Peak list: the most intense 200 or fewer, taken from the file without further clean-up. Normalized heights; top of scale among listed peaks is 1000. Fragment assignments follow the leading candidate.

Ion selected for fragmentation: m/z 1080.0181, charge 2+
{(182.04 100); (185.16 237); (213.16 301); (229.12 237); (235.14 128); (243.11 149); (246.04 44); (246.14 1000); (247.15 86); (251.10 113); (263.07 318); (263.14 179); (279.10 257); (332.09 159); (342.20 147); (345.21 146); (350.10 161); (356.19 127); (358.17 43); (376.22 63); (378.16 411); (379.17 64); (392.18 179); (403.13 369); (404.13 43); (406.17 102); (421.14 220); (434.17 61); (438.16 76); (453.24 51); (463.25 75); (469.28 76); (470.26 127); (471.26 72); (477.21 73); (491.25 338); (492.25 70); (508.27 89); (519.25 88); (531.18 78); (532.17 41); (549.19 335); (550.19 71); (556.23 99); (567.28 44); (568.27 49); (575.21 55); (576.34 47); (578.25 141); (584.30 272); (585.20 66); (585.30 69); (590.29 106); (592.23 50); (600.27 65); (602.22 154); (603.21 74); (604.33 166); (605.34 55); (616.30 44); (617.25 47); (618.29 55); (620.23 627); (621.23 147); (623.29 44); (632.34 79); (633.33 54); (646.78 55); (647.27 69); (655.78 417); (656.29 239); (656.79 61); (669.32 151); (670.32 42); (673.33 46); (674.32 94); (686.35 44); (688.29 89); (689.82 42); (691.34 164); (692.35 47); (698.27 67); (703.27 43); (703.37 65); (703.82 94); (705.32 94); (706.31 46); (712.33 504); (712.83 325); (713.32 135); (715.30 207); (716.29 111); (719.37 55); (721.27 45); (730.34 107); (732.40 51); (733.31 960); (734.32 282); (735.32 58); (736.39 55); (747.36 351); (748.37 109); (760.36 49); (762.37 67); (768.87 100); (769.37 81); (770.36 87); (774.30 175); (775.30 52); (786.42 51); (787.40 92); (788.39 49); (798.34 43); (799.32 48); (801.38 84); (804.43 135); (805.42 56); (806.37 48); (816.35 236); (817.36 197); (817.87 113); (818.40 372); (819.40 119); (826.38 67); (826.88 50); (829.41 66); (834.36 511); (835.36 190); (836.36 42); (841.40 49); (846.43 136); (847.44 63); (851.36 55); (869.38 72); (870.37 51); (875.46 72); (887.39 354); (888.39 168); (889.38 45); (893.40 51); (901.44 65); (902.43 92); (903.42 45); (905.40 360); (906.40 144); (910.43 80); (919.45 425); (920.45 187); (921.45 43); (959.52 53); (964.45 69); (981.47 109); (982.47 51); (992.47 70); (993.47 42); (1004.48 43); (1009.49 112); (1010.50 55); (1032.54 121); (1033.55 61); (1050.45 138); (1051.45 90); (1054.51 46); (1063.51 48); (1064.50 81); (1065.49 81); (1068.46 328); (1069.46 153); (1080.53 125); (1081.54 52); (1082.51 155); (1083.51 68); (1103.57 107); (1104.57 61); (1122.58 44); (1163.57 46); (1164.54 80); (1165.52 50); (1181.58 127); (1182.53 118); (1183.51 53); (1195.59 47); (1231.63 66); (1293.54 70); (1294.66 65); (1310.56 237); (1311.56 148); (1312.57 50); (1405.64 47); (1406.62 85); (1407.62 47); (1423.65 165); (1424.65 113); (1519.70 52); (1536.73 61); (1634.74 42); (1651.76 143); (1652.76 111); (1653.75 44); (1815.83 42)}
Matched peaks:
mz,ion
246.14,y2 +IN
345.21,y3 +V
508.27,y4 +Y
623.29,y5 +D
736.39,y6 +L
263.07,b2 +DM[+15.9949]
350.10,b3 +S
421.14,b4 +A
549.19,b5 +Q
620.23,b6 +A
733.31,b7 +L
834.36,b8 +T
905.40,b9 +A
1068.46,b10 +Y
1310.56,b12 +NQ
1423.65,b13 +L
1536.73,b14 +L
1651.76,b15 +D
229.12,y2-NH3
491.25,y4-NH3
959.52,y8-H2O
332.09,b3-H2O
403.13,b4-H2O
531.18,b5-H2O
532.17,b5-NH3
556.23,b6-CH4SO
602.22,b6-H2O
603.21,b6-NH3
669.32,b7-CH4SO
715.30,b7-H2O
716.29,b7-NH3
770.36,b8-CH4SO
816.35,b8-H2O
841.40,b9-CH4SO
887.39,b9-H2O
1050.45,b10-H2O
1293.54,b12-NH3
1405.64,b13-H2O
1406.62,b13-NH3
1519.70,b14-NH3
1634.74,b15-NH3
592.23,a6
705.32,a7
806.37,a8
185.16,internal VI-CO
213.16,internal VI
235.14,internal YV-CO
243.11,internal NQ
251.10,internal DY-CO
263.14,internal YV
279.10,internal DY
342.20,internal LLD
356.19,internal NQL
358.17,internal SAQA
376.22,internal YVI
378.16,internal DYV
392.18,internal LDY
406.17,internal YNQ
434.17,internal M[+15.9949]SAQ
469.28,internal NQLL
470.26,internal QLLD
477.21,internal AYNQ
519.25,internal YNQL
247.15,y2+i
379.17,internal DYV+i
404.13,b4-H2O+i
492.25,y4-NH3+i
550.19,b5+i
621.23,b6+i
670.32,b7-CH4SO+i
734.32,b7+i
735.32,b7+2i
817.36,b8-H2O+i
835.36,b8+i
836.36,b8+2i
888.39,b9-H2O+i
889.38,b9-H2O+2i
906.40,b9+i
1051.45,b10-H2O+i
1069.46,b10+i
1311.56,b12+i
1312.57,b12+2i
1407.62,b13-NH3+i
1424.65,b13+i
1652.76,b15+i
1653.75,b15+2i
Peptide call: DM[+15.9949]SAQALTAYNQLLDYVIN, confident, 99%
Modifications: oxidation on M2 | Error: -1.7 ppm | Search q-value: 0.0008 | Precursor neutral mass: 2158.022 Da | Termini: one end was not made by the enzyme

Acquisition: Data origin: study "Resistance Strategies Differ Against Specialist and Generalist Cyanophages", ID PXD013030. Recorded for this sample: organism: Synechococcus; treatment: cyanophage infection. Digestion enzyme: trypsin. Instrument: Q Exactive (fragmentation by HCD).